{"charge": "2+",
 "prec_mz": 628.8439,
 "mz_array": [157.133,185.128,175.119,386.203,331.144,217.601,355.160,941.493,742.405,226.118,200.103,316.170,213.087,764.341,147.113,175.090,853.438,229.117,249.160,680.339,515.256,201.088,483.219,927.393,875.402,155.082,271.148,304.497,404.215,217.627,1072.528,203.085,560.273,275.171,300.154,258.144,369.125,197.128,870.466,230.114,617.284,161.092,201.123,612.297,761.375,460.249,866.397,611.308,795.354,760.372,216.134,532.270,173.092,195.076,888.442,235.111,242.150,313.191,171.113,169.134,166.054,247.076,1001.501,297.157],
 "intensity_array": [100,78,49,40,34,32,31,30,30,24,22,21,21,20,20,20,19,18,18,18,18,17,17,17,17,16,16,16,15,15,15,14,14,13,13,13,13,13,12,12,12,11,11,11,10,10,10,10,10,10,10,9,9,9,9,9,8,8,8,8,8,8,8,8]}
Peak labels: 147.113 is y1, 275.171 is y2, 404.215 is y3, 532.270 is y4, 742.405 is y6, 870.466 is y7, 941.493 is y8, 1072.528 is y9, 185.128 is b2, 316.170 is b3, 515.256 is b5, 258.144 is y2-NH3, 386.203 is y3-H2O, 611.308 is y5-H2O, 612.297 is y5-NH3, 853.438 is y7-NH3, 157.133 is a2, 331.144 is int(MAQ), 355.160 is int(PQE), 483.219 is int(PQEQ)
Rank 1: AIMAQLPQEQK (90%)
Intensity explained: 46%
Backbone bonds with an ion: 8 of 10
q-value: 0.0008
Source protein: Catenin alpha-1 (CTNNA1, P35221)
Organism: Homo sapiens
Precursor neutral mass: 1255.673 Da
Order not shown by the fragments: A1-I2, L6-P7

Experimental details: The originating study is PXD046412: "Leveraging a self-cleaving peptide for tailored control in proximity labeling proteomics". Organism of origin: Homo sapiens. The protease here was trypsin. Spectra from Q Exactive HF. Fragment peaks have been charge-reduced to 1+ wherever their charge could be determined.